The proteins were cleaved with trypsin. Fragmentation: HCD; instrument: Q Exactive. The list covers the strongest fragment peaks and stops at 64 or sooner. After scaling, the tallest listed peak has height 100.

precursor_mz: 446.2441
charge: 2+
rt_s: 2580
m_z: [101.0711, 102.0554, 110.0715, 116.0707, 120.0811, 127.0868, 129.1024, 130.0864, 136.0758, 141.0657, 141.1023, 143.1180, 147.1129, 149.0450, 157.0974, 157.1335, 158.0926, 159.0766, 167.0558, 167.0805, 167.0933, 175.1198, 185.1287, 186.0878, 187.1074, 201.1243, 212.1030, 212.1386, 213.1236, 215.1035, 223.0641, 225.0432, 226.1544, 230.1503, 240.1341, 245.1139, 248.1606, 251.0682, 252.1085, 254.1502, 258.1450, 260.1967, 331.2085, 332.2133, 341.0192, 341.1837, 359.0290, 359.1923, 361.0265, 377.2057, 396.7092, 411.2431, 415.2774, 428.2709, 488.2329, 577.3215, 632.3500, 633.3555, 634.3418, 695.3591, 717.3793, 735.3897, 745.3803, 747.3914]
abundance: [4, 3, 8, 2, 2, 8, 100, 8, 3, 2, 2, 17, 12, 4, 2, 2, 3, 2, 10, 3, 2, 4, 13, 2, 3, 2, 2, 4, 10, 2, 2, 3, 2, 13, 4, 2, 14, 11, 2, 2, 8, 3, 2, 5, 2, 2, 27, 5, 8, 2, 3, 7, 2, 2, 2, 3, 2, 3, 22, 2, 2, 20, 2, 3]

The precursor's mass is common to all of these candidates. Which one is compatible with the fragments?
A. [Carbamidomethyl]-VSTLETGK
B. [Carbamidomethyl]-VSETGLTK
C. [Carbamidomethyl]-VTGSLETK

Which one? C, [Carbamidomethyl]-VTGSLETK. b and y ions with a match: 4 for A, 5 for B and 9 for C.

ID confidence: 85%
Labelled peaks: imm(E) = 102.0554, a1 = 129.1024, y1-NH3 = 130.0864, internal-TG-H2O = 141.0657, y1 = 147.1129, b1 = 157.0974, internal-TG = 159.0766, internal-SL = 201.1243, a2 = 230.1503, b2-H2O = 240.1341, y2 = 248.1606, b2 = 258.1450, y3-H2O = 359.1923, y3 = 377.2057, y5 = 577.3215, y6 = 634.3418, y7-H2O = 717.3793, y7 = 735.3897, b7 = 745.3803